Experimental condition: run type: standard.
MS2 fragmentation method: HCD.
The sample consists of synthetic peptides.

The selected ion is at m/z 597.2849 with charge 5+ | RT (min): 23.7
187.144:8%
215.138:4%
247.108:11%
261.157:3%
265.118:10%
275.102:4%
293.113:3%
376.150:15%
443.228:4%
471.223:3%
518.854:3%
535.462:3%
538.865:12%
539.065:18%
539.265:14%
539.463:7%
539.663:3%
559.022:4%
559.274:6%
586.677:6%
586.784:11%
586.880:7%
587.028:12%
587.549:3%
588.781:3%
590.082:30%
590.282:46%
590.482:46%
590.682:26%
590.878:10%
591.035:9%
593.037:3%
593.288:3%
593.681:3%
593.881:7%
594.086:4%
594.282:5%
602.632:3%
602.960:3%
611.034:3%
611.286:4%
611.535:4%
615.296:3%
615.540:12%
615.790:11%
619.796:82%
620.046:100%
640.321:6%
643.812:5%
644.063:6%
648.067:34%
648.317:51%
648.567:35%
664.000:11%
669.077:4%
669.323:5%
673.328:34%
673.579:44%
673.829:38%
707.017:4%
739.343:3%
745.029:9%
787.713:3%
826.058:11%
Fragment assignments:
261.16	y2+
602.63	y15+++
640.32	y16+++
664.00	y17+++
707.02	y18+++
745.03	y19+++
787.71	y20+++
826.06	y21+++
538.87	y23^5
293.11	b2+
619.80	y11-NH3++
275.10	b2-H2O+
376.15	b3-H2O+
265.12	a2+
593.68	p-H2O^5
593.88	p-NH3^5
539.07	y23^5 13C
539.27	y23^5 13C2
539.46	y23^5 13C3
594.09	p-NH3^5 13C
594.28	p-NH3^5 13C2
Possible sequences:
- EYTLDQNEALQHREQNSSHAQLENK [fairly high, 90%]
Formula: C123H192N40O47 | Bond coverage: 9 of 24 | Precursor neutral mass: 2981.388 Da